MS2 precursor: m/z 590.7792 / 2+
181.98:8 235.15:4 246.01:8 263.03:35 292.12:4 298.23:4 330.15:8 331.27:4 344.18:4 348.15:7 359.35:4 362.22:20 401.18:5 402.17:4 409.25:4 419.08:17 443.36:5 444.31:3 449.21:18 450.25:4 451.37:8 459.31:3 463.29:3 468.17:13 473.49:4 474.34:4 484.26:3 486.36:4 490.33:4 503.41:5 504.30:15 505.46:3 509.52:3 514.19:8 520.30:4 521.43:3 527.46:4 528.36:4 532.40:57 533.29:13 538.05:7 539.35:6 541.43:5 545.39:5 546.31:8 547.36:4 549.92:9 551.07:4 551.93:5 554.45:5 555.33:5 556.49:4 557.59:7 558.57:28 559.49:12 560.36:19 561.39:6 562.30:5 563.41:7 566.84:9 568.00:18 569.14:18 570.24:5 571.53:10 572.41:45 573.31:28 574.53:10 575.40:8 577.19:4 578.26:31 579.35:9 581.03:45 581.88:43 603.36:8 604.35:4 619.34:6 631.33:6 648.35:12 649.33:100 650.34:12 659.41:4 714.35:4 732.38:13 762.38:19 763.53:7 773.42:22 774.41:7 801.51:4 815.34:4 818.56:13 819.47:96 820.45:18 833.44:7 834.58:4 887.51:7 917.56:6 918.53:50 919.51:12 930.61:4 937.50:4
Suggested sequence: DM(+15.99)VGIAQ(+0.98)TGSGK
How sure: 0.99
Modified residues: oxidation on M2 and deamidation on Q7; Elemental formula: C47H81N13O20S; Mass error: -0.3 ppm; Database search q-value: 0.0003; Protein: Probable ATP-dependent RNA helicase DDX17 (DDX17, Q92841); Location: 210-221
Peak assignments:
| m/z | ion |
|---|---|
| 235.15 | a2 |
| 263.03 | b2 |
| 330.15 | y4-H2O |
| 344.18 | b3-H2O |
| 348.15 | y4 |
| 362.22 | b3 |
| 401.18 | b4-H2O |
| 419.08 | b4 |
| 449.21 | y5 |
| 450.25 | y5 isotope |
| 504.30 | a5 |
| 514.19 | b5-H2O |
| 532.40 | b5 |
| 578.26 | y6 |
| 579.35 | y6 isotope |
| 603.36 | b6 |
| 604.35 | b6 isotope |
| 631.33 | y7-H2O |
| 649.33 | y7 |
| 650.34 | y7 isotope |
| 714.35 | b7-H2O |
| 732.38 | b7 |
| 762.38 | y8 |
| 763.53 | y8 isotope |
| 801.51 | y9-H2O |
| 815.34 | b8-H2O |
| 819.47 | y9 |
| 820.45 | y9 isotope |
| 833.44 | b8 |
| 834.58 | b8 isotope |
| 918.53 | y10 |
| 919.51 | y10 isotope |

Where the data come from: Derived from Homo sapiens. CARPID: dCasRx-guided biotin ligase labelling of lncRNA-proximal proteins in HEK293T cells, streptavidin enrichment of biotinylated proteins, digestion and quantitative LC-MS/MS. Digestion was done with trypsin. The fragment scans are low resolution (about ±0.5 m/z).